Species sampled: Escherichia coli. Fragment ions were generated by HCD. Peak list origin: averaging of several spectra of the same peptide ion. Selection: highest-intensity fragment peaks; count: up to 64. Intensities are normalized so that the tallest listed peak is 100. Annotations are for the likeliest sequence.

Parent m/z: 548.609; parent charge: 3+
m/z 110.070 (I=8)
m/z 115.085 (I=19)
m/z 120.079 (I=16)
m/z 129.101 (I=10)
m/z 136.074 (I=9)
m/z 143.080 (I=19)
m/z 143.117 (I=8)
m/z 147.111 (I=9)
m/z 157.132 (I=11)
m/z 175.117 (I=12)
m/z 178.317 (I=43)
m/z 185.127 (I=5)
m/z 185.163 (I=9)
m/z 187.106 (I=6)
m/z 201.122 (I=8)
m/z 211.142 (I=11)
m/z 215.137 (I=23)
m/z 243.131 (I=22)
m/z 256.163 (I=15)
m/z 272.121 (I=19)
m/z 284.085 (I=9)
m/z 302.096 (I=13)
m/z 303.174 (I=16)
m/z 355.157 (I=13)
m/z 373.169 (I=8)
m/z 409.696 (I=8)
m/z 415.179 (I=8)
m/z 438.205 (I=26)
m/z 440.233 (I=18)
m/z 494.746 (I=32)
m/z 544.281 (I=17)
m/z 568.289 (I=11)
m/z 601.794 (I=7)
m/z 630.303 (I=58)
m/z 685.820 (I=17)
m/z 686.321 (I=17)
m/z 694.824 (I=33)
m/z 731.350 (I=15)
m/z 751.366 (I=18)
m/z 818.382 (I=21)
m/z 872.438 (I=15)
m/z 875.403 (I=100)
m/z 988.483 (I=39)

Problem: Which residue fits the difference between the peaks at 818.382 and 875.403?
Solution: The residue matching the gap of 57.021 is glycine (G), residue mass 57.021.

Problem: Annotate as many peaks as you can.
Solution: 875.403: y8, 630.303: y12^2, 988.483: y9, 694.824: y13^2, 494.746: y9^2, 438.205: y8^2, 215.137: internal LE-CO, 243.131: internal LE, 818.382: y7, 272.121: internal GDV, 115.085: a2, 143.080: b2, 751.366: y14^2, 440.233: y4, 686.321: y13-H2O^2+i, 685.820: y13-H2O^2, 544.281: y10^2, 303.174: y3, 731.350: y6, 256.163: b3, 302.096: internal EGD, 175.117: y1, 568.289: y5, 157.132: internal AL-CO, 136.074: imm(Y), 284.085: internal EGD-H2O, 110.070: imm(H), 415.179: internal LEGD, 409.696: y7^2, 601.794: y11^2, 185.127: internal AL

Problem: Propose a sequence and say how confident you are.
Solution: {"AALEGDVLGSYQHGAR": 0.99}

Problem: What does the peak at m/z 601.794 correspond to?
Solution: The m/z 601.794 peak is y11^2, meaning the last 11 residues (DVLGSYQHGAR), charge 2+.

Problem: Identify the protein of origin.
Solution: Elongation factor Ts (tsf, P0A6P1), residues 136 to 151.